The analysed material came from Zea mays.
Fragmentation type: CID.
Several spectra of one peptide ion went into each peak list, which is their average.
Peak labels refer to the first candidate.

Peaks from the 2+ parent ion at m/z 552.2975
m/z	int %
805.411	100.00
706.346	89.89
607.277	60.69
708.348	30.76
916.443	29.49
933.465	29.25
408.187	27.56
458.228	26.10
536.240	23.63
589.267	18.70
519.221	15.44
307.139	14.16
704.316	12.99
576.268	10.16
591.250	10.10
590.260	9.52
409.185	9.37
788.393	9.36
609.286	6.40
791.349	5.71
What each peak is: 307.14 (y2 +C[Carbamidomethyl]K), 408.19 (y3 +T), 536.24 (y4 +Q), 607.28 (y5 +A), 706.35 (y6 +V), 805.41 (y7 +V), 933.47 (y8 +Q), 519.22 (y4-NH3), 589.27 (y5-H2O), 590.26 (y5-NH3), 788.39 (y7-NH3), 916.44 (y8-NH3), 458.23 (y8-H2O++), 409.19 (y3 M+1)
Candidates, best first:
1. GLQVVAQTC[Carbamidomethyl]K, probability 0.99
Formula: C46H82N14O15S; Monoisotopic mass: 1102.5805 Da; Order taken from the database: G1-L2, C9-K10